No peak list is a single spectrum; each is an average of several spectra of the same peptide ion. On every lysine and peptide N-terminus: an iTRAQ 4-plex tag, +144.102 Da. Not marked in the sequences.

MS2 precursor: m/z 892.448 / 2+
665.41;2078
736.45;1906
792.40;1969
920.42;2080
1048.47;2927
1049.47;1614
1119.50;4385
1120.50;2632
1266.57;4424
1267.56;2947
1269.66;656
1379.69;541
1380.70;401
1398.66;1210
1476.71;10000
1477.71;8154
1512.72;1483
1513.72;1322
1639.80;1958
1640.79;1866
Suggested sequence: YPIFAQQNYENPR
Assignment confidence: 99%
Theoretical neutral mass: 1782.8811 Da
Explained intensity: 92%
Bonds covered: 10 of 12
Source protein: Cytochrome f (petA, P56771)
Protein positions: 36-48
Taxon: Arabidopsis thaliana
Order taken from the database: N8-Y9, P12-R13
Ions assigned:
665.41;2078 (b4)
736.45;1906 (b5)
792.40;1969 (y6)
920.42;2080 (y7)
1048.47;2927 (y8)
1049.47;1614 (y8 iso1)
1119.50;4385 (y9)
1120.50;2632 (y9 iso1)
1266.57;4424 (y10)
1267.56;2947 (y10 iso1)
1269.66;656 (b9)
1379.69;541 (y11)
1380.70;401 (?)
1398.66;1210 (b10)
1476.71;10000 (y12)
1477.71;8154 (y12 iso1)
1512.72;1483 (b11)
1513.72;1322 (b11 iso1)
1639.80;1958 (?)
1640.79;1866 (?)

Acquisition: Species of origin: Arabidopsis thaliana. The peptide ions were fragmented by CID. Fragments were measured at unit resolution, so match them within 0.5 m/z.